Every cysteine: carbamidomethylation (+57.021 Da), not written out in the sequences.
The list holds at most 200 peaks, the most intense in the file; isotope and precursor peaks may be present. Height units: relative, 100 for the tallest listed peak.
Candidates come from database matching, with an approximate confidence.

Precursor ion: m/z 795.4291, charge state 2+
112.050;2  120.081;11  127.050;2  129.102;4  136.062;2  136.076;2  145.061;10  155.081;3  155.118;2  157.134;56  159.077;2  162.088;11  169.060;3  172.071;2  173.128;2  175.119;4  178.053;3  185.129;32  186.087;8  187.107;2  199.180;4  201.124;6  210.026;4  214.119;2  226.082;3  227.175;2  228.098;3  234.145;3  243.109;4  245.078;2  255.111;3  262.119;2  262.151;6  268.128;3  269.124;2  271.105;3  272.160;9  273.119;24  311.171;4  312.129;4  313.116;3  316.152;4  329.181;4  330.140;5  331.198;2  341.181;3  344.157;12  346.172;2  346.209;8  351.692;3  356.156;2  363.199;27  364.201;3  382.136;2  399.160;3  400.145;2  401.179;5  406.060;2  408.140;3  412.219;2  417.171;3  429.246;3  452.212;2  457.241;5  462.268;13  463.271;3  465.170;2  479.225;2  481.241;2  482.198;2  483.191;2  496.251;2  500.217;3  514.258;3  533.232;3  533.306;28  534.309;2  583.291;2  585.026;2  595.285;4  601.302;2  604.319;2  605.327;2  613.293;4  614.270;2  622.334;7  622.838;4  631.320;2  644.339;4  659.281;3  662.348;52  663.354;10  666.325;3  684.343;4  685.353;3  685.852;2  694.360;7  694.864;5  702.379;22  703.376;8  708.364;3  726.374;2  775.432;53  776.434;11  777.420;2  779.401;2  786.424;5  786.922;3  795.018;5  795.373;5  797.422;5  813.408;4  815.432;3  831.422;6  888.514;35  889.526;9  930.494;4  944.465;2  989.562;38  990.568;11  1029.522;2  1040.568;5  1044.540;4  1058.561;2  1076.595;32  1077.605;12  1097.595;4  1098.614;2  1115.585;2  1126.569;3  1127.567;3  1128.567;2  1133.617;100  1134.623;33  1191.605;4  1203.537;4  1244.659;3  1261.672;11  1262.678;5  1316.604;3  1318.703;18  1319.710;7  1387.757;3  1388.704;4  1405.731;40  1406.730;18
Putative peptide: AISGQGSTLIEAVTSR
Est. probability: 0.99
Chemical formula: C66H116N20O25 | Theoretical neutral mass: 1588.8420 Da | Mass error: +1.0 ppm | Bonds covered: 14 of 15
Assigned peaks: 127.050 internal-SG-H2O; 145.061 internal-SG; 157.134 a2; 175.119 y1; 185.129 b2; 186.087 internal-GQ; 199.180 internal-LI-CO; 227.175 internal-LI; 243.109 internal-GQG; 255.111 internal-SGQ-H2O; 262.151 y2; 272.160 b3; 273.119 internal-SGQ; 311.171 b4-H2O; 329.181 b4; 330.140 internal-SGQG; 346.172 y3-NH3; 363.199 y3; 364.201 y3 13C; 429.246 a5; 457.241 b5; 462.268 y4; 463.271 y4 13C; 496.251 b6-H2O; 514.258 b6; 533.306 y5; 534.309 y5 13C; 622.334 y12-H2O^2; 622.838 y12-H2O^2 13C; 644.339 y6-H2O; 662.348 y6; 663.354 y6 13C; 694.360 y14-H2O^2; 694.864 y14-H2O^2 13C; 775.432 y7; 776.434 y7 13C; 786.424 prec-H2O^2; 786.922 prec-H2O^2 13C; 797.422 b9-H2O; 815.432 b9; 888.514 y8; 989.562 y9; 990.568 y9 13C; 1076.595 y10; 1077.605 y10 13C; 1133.617 y11; 1134.623 y11 13C; 1244.659 y12-NH3; 1261.672 y12; 1262.678 y12 13C; 1318.703 y13; 1319.710 y13 13C; 1388.704 y14-NH3; 1405.731 y14; 1406.730 y14 13C
Probable co-eluting peptide: LSDVDEYNQEFNVEPGNSLSK/3 at m/z 795.37, with 201.124 b2; 234.145 y2; 316.152 b3; 605.327 y6; 702.379 y7; 831.422 y8; 930.494 y9; 1191.605 y11

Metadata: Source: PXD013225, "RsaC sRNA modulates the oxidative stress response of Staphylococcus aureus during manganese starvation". The biological source of the sample is Staphylococcus aureus. Experimental condition: material: cytoplasmic proteins; method: label-free nanoLC-MS/MS. Protein digestion was performed with trypsin.